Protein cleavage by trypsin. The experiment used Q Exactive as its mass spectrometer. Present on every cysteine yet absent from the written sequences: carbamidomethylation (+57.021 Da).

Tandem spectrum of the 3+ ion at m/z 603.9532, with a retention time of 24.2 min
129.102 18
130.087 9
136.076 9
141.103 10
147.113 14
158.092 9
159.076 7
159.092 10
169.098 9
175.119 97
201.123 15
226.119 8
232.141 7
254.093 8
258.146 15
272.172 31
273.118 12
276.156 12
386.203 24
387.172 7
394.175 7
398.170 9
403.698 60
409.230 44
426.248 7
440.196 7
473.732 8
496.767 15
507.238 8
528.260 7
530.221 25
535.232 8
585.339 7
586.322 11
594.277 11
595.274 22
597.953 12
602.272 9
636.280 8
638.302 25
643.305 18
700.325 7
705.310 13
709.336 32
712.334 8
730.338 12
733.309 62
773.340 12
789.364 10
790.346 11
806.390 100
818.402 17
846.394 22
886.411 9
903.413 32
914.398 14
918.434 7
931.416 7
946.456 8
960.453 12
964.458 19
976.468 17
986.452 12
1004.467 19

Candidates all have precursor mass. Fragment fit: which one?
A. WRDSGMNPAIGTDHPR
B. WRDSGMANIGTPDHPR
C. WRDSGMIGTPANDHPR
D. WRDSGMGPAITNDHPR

C, that is, WRDSGMIGTPANDHPR. Match counts for b and y ions: 5 for A, 6 for B, 13 for C and 6 for D.

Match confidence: 0.99
Peaks accounted for:
141.103	int. PA-CO
158.092	y1-NH3
159.076	int. GT
159.092	imm W
169.098	int. PA
175.119	y1
272.172	y2
398.170	int. PAND
403.698	y7 2+
409.230	y3
473.732	y9-H2O 2+
597.953	p-H2O 3+
602.272	b5
638.302	y5
705.310	a6
709.336	y6
733.309	b6
789.364	y7-NH3
806.390	y7
818.402	a7
846.394	b7
903.413	b8
946.456	y9-H2O
964.458	y9
976.468	a9
986.452	b9-H2O
1004.467	b9